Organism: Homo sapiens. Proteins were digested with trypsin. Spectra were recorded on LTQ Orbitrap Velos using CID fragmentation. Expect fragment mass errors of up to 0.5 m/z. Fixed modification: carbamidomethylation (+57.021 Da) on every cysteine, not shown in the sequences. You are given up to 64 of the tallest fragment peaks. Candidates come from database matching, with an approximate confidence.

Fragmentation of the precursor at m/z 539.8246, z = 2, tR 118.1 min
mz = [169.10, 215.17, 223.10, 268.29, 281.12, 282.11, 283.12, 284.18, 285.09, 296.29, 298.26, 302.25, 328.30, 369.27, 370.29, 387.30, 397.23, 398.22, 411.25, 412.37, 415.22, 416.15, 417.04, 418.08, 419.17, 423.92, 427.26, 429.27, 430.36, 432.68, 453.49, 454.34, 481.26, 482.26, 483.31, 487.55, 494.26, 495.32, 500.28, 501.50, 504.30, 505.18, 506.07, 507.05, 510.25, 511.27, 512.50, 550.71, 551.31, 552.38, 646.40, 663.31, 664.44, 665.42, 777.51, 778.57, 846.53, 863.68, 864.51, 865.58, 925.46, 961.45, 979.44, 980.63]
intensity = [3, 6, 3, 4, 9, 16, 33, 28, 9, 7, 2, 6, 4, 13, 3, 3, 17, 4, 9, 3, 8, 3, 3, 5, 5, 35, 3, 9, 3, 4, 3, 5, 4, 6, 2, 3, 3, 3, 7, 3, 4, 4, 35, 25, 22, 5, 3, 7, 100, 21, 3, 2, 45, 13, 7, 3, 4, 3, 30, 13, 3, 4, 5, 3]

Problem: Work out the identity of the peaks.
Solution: {"268.29": "y2", "454.34": "y3", "551.31": "y4", "664.44": "y5", "777.51": "y6", "864.51": "y7", "215.17": "b2", "302.25": "b3", "415.22": "b4", "646.40": "y5-18", "846.53": "y7-18", "423.92": "y7-18^2", "397.23": "b4-18", "510.25": "b5-18", "500.28": "a5", "398.22": "b4-18 iso1", "511.27": "b5-18 iso1", "552.38": "y4 iso1", "665.42": "y5 iso1", "778.57": "y6 iso1", "865.58": "y7 iso1"}

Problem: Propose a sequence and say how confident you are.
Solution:
1. VDSLIPWIK(+8.01) [confident, 99%]

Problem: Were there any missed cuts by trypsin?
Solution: Missed sites: 0.

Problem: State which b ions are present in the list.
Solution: b2, b3 and b4.

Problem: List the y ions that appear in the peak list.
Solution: y2, y3, y4, y5, y6 and y7.

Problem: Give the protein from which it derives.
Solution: Microtubule-actin cross-linking factor 1, isoforms 1/2/3/4/5 (MACF1, Q9UPN3), residues 323 to 331.